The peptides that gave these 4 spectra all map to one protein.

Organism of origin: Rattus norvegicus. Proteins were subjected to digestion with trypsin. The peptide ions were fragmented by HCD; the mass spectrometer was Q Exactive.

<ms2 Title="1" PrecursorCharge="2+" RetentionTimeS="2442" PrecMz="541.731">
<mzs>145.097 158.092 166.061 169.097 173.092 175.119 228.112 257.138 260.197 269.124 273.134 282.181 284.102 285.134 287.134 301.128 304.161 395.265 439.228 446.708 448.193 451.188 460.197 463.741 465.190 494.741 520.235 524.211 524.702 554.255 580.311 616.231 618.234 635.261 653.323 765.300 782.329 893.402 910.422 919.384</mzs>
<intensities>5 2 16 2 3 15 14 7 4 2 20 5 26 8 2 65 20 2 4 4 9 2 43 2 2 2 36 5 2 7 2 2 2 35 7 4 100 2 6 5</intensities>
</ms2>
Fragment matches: 158.092 y1-NH3 | 175.119 y1 | 257.138 internal HF-CO | 273.134 a2 | 285.134 internal HF | 287.134 y2-NH3 | 301.128 b2 | 304.161 y2 | 448.193 b3 | 451.188 y7-H2O^2 | 460.197 y7^2 | 520.235 y4 | 618.234 y5-NH3 | 635.261 y5 | 765.300 y6-NH3 | 782.329 y6 | 919.384 y7
Rank 1: YHFDSEER (99%)
Probably co-isolated: TAQEVDTYR/2 at m/z 541.76, with 173.092 b2 | 439.228 y3 | 554.255 y4 | 653.323 y5 | 910.422 y7

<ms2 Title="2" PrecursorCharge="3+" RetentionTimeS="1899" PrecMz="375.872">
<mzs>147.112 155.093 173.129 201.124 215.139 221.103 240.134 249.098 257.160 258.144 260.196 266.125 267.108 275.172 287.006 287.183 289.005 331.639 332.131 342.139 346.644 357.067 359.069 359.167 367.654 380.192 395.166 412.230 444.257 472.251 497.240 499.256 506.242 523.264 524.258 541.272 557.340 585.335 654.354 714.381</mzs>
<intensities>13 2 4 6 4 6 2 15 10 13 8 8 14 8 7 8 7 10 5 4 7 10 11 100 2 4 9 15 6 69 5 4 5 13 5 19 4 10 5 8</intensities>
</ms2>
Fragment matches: 147.112 y1 | 249.098 internal EH-H2O | 257.160 y2-H2O | 258.144 y2-NH3 | 266.125 internal HQ | 267.108 internal EH | 275.172 y2 | 342.139 b3-NH3 | 359.167 b3 | 380.192 internal IEH | 395.166 internal EHQ | 412.230 y3 | 444.257 a4 | 472.251 b4 | 523.264 y4-H2O | 541.272 y4 | 557.340 a5 | 585.335 b5 | 654.354 y5 | 714.381 b6
Rank 1: RSDLIEHQK (99%)

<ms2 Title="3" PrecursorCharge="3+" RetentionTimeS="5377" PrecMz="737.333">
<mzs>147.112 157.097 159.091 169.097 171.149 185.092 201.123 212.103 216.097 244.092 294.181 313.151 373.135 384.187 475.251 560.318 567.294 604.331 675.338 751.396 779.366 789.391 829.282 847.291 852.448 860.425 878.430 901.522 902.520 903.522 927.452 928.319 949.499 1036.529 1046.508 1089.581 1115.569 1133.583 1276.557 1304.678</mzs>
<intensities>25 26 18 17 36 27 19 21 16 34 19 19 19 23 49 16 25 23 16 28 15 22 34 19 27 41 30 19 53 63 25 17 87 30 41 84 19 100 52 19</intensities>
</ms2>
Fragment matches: 147.112 y1 | 157.097 internal PS-CO | 185.092 internal PS | 201.123 internal TV | 216.097 a2 | 244.092 b2 | 373.135 b3 | 475.251 y8^2 | 567.294 y10^2 | 604.331 y5 | 675.338 internal PTFSEL | 751.396 y6 | 829.282 b7-H2O | 847.291 b7 | 852.448 y7 | 949.499 y8 | 1036.529 y9 | 1115.569 y10-H2O | 1133.583 y10
Rank 1: DQEDEETVMPSPTFSELQK (99%)
Probably co-isolated: VVDDWANDGWGLK/2 at m/z 737.85, with 560.318 y5 | 789.391 y7 | 860.425 y8 | 1046.508 y9 | 1276.557 y11

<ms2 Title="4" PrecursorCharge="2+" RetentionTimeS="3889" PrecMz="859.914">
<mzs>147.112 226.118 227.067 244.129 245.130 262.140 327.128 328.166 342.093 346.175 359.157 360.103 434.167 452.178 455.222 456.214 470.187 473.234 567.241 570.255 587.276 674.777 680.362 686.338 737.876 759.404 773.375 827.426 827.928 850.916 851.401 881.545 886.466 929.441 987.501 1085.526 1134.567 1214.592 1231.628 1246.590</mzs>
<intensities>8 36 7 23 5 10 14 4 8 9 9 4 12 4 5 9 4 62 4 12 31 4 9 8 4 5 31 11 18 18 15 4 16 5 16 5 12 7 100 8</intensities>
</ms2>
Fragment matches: 147.112 y1 | 227.067 b2-H2O | 244.129 y2-H2O | 245.130 internal PF | 262.140 y2 | 327.128 internal PND | 328.166 internal PFT-H2O | 342.093 b3-H2O | 346.175 internal PFT | 359.157 y3-NH3 | 360.103 b3 | 455.222 y4-H2O | 470.187 b4-H2O | 473.234 y4 | 567.241 b5-H2O | 570.255 y5-NH3 | 587.276 y5 | 680.362 y12^2 | 686.338 y6 | 737.876 y13^2 | 773.375 y7 | 851.401 precursor-NH3^2 | 886.466 y8 | 987.501 y9 | 1134.567 y10 | 1214.592 y11-NH3 | 1231.628 y11 | 1246.590 b11
Rank 1: EDDKPFTISVNPNDK (99%)

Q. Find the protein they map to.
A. Paternally-expressed gene 3 protein (Peg3, A0A8I5Y6D0).